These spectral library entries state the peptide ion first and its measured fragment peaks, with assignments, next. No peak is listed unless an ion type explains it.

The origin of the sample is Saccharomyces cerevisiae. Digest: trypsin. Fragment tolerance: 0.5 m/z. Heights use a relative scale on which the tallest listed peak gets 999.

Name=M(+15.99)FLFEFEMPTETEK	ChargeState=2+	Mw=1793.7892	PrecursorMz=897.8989
267.2; 216 = a2
295.2; 322 = b2
377.2; 156 = y3
380.2; 199 = a3
390.2; 75 = b3-H2O
408.2; 999 = b3
409.2; 175 = b3 13C
527.3; 85 = a4
555.3; 389 = b4
656.3; 145 = a5
684.3; 329 = b5
685.3; 158 = b5 13C
687.3; 56 = y6-NH3
704.4; 742 = y6
705.4; 168 = y6 13C
813.3; 51 = b6-H2O
831.4; 115 = b6
835.4; 270 = y7
836.4; 59 = y7 13C
888.9; 85 = p-H2O²⁺
960.5; 102 = b7
964.5; 197 = y8
965.5; 112 = y8 13C
1240.6; 75 = y10
1241.6; 53 = y10 13C
Confidence in the match: very high

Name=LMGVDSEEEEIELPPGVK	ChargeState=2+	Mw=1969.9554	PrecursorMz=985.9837
302.2; 39 = b3
373.3; 24 = a4
400.3; 40 = y4
497.3; 999 = y5
516.3; 46 = b5
603.4; 41 = b6
610.4; 58 = y6
739.5; 87 = y7
740.5; 32 = y7 13C
861.4; 31 = b8
Confidence in the match: very high